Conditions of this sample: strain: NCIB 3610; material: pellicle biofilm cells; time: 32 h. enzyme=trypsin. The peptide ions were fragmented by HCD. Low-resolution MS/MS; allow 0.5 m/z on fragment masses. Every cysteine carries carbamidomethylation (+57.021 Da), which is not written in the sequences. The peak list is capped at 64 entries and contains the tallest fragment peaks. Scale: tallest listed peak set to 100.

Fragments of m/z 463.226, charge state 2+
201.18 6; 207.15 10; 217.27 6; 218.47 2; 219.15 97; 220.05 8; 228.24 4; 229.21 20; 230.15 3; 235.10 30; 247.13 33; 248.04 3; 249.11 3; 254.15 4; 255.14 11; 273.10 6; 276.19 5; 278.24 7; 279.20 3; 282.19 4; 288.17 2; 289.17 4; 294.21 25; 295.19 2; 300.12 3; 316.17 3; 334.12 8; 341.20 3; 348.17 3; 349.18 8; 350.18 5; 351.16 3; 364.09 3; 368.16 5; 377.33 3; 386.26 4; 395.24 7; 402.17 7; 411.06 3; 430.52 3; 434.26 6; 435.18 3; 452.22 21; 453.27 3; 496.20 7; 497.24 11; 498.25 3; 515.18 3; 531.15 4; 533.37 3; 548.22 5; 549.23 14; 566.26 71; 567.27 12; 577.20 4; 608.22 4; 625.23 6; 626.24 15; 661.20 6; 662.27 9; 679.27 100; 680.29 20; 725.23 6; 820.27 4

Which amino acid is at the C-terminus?
Lysine, K.

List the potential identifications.
#1 DMINGTFK, 0.99

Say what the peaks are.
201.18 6 none; 207.15 10 none; 217.27 6 none; 218.47 2 none; 219.15 97 a(2); 220.05 8 none; 228.24 4 none; 229.21 20 none; 230.15 3 none; 235.10 30 none; 247.13 33 b(2); 248.04 3 none; 249.11 3 none; 254.15 4 none; 255.14 11 none; 273.10 6 none; 276.19 5 y(2)-H2O; 278.24 7 none; 279.20 3 none; 282.19 4 none; 288.17 2 none; 289.17 4 none; 294.21 25 y(2); 295.19 2 none; 300.12 3 none; 316.17 3 none; 334.12 8 none; 341.20 3 none; 348.17 3 none; 349.18 8 none; 350.18 5 none; 351.16 3 none; 364.09 3 none; 368.16 5 none; 377.33 3 none; 386.26 4 none; 395.24 7 y(3); 402.17 7 none; 411.06 3 none; 430.52 3 none; 434.26 6 y(4)-H2O; 435.18 3 none; 452.22 21 y(4); 453.27 3 y(4) iso1; 496.20 7 none; 497.24 11 none; 498.25 3 none; 515.18 3 none; 531.15 4 b(5); 533.37 3 none; 548.22 5 none; 549.23 14 y(5)-NH3; 566.26 71 y(5); 567.27 12 y(5) iso1; 577.20 4 none; 608.22 4 none; 625.23 6 none; 626.24 15 none; 661.20 6 none; 662.27 9 y(6)-NH3; 679.27 100 y(6); 680.29 20 y(6) iso1; 725.23 6 none; 820.27 4 none